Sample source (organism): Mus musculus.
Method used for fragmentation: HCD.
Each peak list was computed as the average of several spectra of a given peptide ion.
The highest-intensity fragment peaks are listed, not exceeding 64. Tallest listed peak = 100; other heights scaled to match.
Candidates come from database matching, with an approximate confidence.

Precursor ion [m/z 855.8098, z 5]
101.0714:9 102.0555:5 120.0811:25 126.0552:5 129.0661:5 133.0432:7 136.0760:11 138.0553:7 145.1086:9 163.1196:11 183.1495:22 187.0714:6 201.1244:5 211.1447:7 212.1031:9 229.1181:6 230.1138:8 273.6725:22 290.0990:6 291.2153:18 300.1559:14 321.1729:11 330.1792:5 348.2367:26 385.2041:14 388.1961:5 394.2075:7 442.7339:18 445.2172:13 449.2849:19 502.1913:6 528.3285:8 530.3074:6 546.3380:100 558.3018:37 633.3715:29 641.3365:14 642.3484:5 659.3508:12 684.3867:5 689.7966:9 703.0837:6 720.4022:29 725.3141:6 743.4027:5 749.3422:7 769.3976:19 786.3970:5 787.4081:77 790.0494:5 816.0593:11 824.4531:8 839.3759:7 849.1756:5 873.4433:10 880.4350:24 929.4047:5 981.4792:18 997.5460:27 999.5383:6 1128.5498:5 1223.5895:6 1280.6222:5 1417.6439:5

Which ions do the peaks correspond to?
y4+ 546.3380, b6+ 787.4081, b4+ 558.3018, y6+ 720.4022, y5+ 633.3715, b8+ 997.5460, y2+ 348.2367, imm. F 120.0811, y7+ 880.4350, int(PL-CO) 183.1495, y4++ 273.6725, b6-H2O+ 769.3976, y3+ 449.2849, y8+ 981.4792, y1+ 291.2153, b5-H2O+ 641.3365, int(EGI) 300.1559, b3+ 445.2172, b5+ 659.3508, b13++ 873.4433, imm. Q 101.0714, int(TQ-H2O) 212.1031, whole tag 145.1086, b13-H3PO4++ 824.4531, int(TQ) 230.1138, y4-H2O+ 528.3285, imm. C(cam) 133.0432, int(PDS[Phospho]PK[iTRAQ4plex]) 749.3422, int(PL) 211.1447, int(ID) 229.1181, int(SSD) 290.0990, int(EG) 187.0714, a4+ 530.3074, b20++ 1223.5895, int(PMGTD) 502.1913, y9+ 1128.5498, imm. E 102.0555, b2+ 388.1961, int(LS) 201.1244, y12+ 1417.6439, b5-H2O+ M+1 642.3484

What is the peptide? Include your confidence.
[iTRAQ4plex]-NEGITQPLPDS[Phospho]PK[iTRAQ4plex]PMGTDQAIDALSSDFTC[Carbamidomethyl]SSPTGK[iTRAQ4plex] [secure, 98%]

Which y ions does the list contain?
y1, y2, y3, y4, y5, y6, y7, y8, y9 and y12.

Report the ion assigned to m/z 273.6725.
The ion y4++ gives the peak at m/z 273.6725; it corresponds to the last 4 residues (PTGK), charge 2+.